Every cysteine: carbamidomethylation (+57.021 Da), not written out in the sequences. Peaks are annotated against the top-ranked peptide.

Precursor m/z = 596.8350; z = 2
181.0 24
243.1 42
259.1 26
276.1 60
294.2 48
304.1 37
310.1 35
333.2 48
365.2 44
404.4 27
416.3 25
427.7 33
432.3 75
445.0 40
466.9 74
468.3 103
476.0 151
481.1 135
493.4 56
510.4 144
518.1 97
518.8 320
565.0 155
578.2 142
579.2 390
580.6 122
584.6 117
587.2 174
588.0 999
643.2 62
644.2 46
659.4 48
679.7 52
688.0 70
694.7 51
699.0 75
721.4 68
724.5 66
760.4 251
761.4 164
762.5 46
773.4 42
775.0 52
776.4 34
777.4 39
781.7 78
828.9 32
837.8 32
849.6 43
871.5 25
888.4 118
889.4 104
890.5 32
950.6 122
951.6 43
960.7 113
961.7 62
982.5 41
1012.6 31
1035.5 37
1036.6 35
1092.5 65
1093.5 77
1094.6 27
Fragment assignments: {"181.0": "y1", "243.1": "b2", "276.1": "y2-H2O", "294.2": "y2", "365.2": "y3", "476.0": "y8++", "493.4": "y4", "587.2": "b5", "588.0": "prec-H2O++", "721.4": "y6", "849.6": "y7", "950.6": "y8", "951.6": "y8 isotope", "1012.6": "b9"}
Match: IETQDIQALR[+6.0201], probability 99%
PTMs: a heavy SILAC label on R10; Formula: C44[13C]6H87N15O18; Intensity explained: 32%; Backbone bonds with an ion: 8 of 9; Source protein: NAD-dependent malic enzyme, mitochondrial (ME2, P23368); Taxon: Homo sapiens

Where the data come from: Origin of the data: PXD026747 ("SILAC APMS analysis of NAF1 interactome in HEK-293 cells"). The sample analysed here came from Homo sapiens. Protein digestion was performed with trypsin. Mass spectrometer used: LTQ Orbitrap Elite. The fragment scans are low resolution (about ±0.5 m/z).